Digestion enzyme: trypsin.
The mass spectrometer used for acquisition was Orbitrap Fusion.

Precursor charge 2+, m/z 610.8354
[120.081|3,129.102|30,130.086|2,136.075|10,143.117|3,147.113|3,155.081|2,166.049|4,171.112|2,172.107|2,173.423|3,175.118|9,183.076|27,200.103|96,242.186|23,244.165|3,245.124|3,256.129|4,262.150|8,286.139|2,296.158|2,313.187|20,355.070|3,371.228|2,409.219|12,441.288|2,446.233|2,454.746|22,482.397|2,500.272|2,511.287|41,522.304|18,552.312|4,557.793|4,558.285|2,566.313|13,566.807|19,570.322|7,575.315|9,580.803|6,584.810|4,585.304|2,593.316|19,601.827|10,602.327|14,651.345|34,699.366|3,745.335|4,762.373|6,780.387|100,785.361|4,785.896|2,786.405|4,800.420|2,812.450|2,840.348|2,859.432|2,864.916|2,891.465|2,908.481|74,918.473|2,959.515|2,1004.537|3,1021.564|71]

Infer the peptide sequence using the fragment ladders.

Since the precursor at m/z 610.8354 has charge 2+, its neutral mass is 1219.656 Da.

y series read C-terminus first; origin at water plus a proton (19.018):
y1 175.118: +156.100 = R
y2 262.150: +87.032 = S
y3 409.219: +147.069 = F
y4 522.304: +113.085 = L/I
y5 651.345: +129.041 = E
y6 780.387: +129.042 = E
y7 908.481: +128.094 = K
y8 1021.564: +113.083 = L/I
MH+ - last y ion: 199.10 = a mass that would fit A + Q

b series read N-terminus first; origin at a proton (1.007):
b2 200.103: +199.096 = a mass that would fit A + Q
b3 313.187: +113.084 = L/I
b5 570.322: +257.135 = a mass that would fit A + W, or E + K, or R + T
b6 699.366: +129.044 = E
b7 812.450: +113.084 = L/I
b8 959.515: +147.065 = F
Gap from the last b ion to MH+ - H2O: 243.14 = a mass that would fit D + K, or R + S

Combined: [199.096 Da]LKEELFSR. These steps give only the mass of each gap. L stands for leucine or isoleucine, which have the same mass.

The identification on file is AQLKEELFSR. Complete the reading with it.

Gap 199.096 -> AQ (199.096)
The peptide's calculated mass is 1219.656 Da.

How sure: secure, 99%
Peak labels: Imm-F at 120.08; a2 at 172.11; y1 at 175.12; b2-NH3 at 183.08; b2 at 200.10; internal LK at 242.19; y2-NH3 at 245.12; y2 at 262.15; b3-NH3 at 296.16; b3 at 313.19; internal LKE at 371.23; y3 at 409.22; y7-NH3++ at 446.23; y7++ at 454.75; internal LKEE at 500.27; y8++ at 511.29; y4 at 522.30; b5-H2O at 552.31; y9-H2O++ at 566.31; y9-NH3++ at 566.81; b5 at 570.32; y9++ at 575.32; precursor-H2O++ at 601.83; precursor-NH3++ at 602.33; y5 at 651.35; b6 at 699.37; y6-H2O at 762.37; y6 at 780.39; b7 at 812.45; y7 at 908.48; b8 at 959.52; y8-NH3 at 1004.54; y8 at 1021.56